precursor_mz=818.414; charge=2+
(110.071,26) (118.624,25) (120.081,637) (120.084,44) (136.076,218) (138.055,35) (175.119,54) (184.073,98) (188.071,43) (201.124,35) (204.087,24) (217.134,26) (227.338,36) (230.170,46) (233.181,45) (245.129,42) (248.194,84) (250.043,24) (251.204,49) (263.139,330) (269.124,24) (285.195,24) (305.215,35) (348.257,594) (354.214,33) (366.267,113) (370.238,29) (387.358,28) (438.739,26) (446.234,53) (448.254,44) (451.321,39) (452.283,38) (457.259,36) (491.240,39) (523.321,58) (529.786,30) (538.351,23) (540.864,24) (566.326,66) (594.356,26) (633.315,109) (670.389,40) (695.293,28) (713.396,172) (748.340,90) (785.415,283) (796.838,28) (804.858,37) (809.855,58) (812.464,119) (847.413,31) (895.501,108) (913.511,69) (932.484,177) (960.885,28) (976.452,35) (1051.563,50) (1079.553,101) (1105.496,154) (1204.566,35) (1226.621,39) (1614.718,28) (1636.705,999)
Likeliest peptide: (tmtpro)-FAFDFFFFPF
How sure: confident
PTMs: a TMTpro tag on the N-terminus | Formula: C83[13C]7H107N11[15N]2O16 | Calculated mass: 1634.8134 Da | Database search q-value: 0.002 | Protein: Wolframin ER transmembrane glycoprotein (Wfs1, E9PT53) | Protein positions: 930-939 | Species: Rattus norvegicus | Precursor neutral mass: 1634.813 Da | Order taken from the database: P9-F10
Explained peaks: imm. F (120.081) | y2-H2O (245.129) | y2 (263.139) | intact tag (305.215) | b1 (452.283) | b2 (523.321) | b3 (670.389) | b4 (785.415) | b5 (932.484) | a6 (1051.563) | b6 (1079.553) | b7 (1226.621)

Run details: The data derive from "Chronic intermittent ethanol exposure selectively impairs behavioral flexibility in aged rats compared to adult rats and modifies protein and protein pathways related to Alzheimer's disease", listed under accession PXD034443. The origin of the sample is Rattus norvegicus. Experimental condition: material: hippocampus; time: aged (70 weeks old at start); tmt mix: ethanol gavage and water gavage rats; fraction: 4. Digestion was done with trypsin. Instrument = Q Exactive HF.